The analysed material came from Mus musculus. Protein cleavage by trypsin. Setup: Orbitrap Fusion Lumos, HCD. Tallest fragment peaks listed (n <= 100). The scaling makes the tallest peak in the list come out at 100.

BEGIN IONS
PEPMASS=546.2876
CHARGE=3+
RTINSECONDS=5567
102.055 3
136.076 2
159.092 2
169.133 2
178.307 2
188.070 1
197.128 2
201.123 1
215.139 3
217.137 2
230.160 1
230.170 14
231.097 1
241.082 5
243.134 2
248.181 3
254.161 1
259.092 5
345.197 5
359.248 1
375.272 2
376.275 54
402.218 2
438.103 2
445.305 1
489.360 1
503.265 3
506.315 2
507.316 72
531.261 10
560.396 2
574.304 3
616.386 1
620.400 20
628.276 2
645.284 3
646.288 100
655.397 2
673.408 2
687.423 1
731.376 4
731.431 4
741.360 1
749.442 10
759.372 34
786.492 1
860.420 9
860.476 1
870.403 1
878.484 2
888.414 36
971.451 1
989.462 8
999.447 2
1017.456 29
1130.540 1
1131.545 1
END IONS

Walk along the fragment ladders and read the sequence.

Precursor m/z = 546.2876, charge = 3+, neutral mass = 1635.841 Da.

y series, read from the C-terminus, starting from water plus a proton (19.018):
y1 376.275: +357.257 = K(+229.16)
y2 507.316: +131.041 = M
y3 620.400: +113.084 = L/I
y4 749.442: +129.042 = E
y5 878.484: +129.042 = E
From: last y ion; to: whole peptide (MH+); difference: 758.36 = an unassigned stretch

Beginning at a proton (1.007), read the b ions from the N-terminus:
b1 345.197: +344.190 = D with the terminal +229.16
b2 402.218: +57.021 = G
b3 531.261: +129.043 = E
b4 646.288: +115.027 = D
b5 759.372: +113.084 = L/I
b6 888.414: +129.042 = E
b7 1017.456: +129.042 = E
b8 1130.540: +113.084 = L/I
Taking water and the last b ion from MH+ leaves 488.30 = a gap that fits K(+229.16) + M (order open)

The match is (tmt)-DGEDLEELMK(tmt) (calculated mass 1635.843 Da). The ladders do not distinguish L from I.

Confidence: secure
Peak assignments: b4 = 646.288, y2 = 507.316, y1 = 376.275, b6 = 888.414, b5 = 759.372, b7 = 1017.456, y3 = 620.400, cleaved tag = 230.170, y4 = 749.442, b3 = 531.261, a6 = 860.420, a7 = 989.462, b1 = 345.197, internal-EE-H2O = 241.082, internal-EE = 259.092, a5 = 731.376, y4-H2O = 731.431, internal-LE-CO = 215.139, imm. E = 102.055, a3 = 503.265, y5 = 878.484, b4-H2O = 628.276, internal-LE = 243.134, b2 = 402.218, b7-H2O = 999.447, y5-H2O = 860.476, y1-NH3 = 359.248, internal-EE-CO = 231.097, y2 2+ = 254.161, b6-H2O = 870.403, b5-H2O = 741.360, b8 isotope = 1131.545, b8 = 1130.540